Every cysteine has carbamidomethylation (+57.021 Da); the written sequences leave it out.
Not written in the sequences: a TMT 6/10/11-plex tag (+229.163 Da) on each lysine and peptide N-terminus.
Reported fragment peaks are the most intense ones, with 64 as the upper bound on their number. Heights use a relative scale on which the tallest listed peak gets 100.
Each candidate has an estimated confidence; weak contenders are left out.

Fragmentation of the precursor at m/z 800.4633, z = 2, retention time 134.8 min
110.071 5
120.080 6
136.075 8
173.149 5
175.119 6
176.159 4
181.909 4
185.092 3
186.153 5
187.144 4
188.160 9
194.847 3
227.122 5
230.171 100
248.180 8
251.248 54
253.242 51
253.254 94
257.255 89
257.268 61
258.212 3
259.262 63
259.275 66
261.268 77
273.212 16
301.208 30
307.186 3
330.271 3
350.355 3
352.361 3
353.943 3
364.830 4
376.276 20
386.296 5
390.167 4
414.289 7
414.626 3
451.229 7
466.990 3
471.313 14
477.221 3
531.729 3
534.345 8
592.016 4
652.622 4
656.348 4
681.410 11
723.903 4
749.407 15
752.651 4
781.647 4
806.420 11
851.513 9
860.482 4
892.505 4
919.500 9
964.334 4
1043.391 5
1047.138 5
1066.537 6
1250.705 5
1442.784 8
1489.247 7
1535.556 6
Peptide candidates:
  AIGYDGIFSAK, probability 99%
PTMs: only the fixed ones; Elemental formula: C69[13C]8H120N14[15N]2O20; Precursor mass error: +2.9 ppm; Explained intensity: 27%; Backbone bonds with an ion: 8 of 10; Observed mass: 1598.912 Da
Marked peaks: 230.171 (whole tag); 301.208 (b_1); 376.276 (y_1); 273.212 (a_1); 749.407 (b_5); 471.313 (b_3); 681.410 (y_4); 806.420 (b_6); 919.500 (b_7); 851.513 (y_6); 534.345 (y_3); 136.075 (Y immonium); 414.289 (b_2); 120.080 (F immonium); 386.296 (a_2)

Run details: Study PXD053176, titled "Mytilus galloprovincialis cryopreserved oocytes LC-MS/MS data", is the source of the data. The sample under study is from Mytilus galloprovincialis. Sample details: material: oocytes; multiplexed conditions: seawater control, DMSO 1.5 M, ethylene glycol 1.5 M, each cryoprotectant with flash freezing or monitored slow freezing; fraction: 6. The digesting enzyme was trypsin. Run on LTQ Orbitrap Elite.